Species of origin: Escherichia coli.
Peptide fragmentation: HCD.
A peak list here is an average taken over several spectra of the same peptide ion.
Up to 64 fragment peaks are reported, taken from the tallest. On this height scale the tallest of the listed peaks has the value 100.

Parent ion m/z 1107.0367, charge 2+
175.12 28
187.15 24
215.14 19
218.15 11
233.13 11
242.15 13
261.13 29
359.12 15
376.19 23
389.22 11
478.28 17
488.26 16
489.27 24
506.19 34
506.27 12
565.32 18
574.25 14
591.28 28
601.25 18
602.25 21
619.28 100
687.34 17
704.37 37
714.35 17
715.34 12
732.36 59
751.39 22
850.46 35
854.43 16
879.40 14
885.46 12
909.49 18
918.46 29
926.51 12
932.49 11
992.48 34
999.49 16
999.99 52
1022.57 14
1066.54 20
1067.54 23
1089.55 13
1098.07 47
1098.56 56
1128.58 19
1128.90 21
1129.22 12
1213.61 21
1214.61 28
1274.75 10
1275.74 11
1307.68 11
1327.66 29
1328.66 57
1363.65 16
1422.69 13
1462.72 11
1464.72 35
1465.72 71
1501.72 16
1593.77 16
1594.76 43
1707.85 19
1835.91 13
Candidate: TLYGALEHN[Deamidated]FTDVWSGFVR
P(correct): 99%
PTMs: deamidation on N9
Chemical formula: C103H145N25O30
Theoretical neutral mass: 2212.0589 Da
Matched intensity: 48%
Cleavages seen: 13 of 18
Residues the ladder does not order: T1-L2, G4-A5, T11-D12, G16-V18
Fragment matches:
175.12 y1
187.15 a2
215.14 b2
242.15 internal-GAL
478.28 y4
488.26 b5-H2O
506.27 b5
565.32 y5
751.39 y6
850.46 y7
854.43 y14 2+
885.46 b8
918.46 y16 2+
999.99 y17 2+
1066.54 y9
1067.54 y9 13C
1098.07 p-H2O 2+
1098.56 p-NH3 2+
1213.61 y10
1214.61 y10 13C
1328.66 y11
1363.65 b12
1462.72 b13
1465.72 y12
1594.76 y13
1707.85 y14
1835.91 y16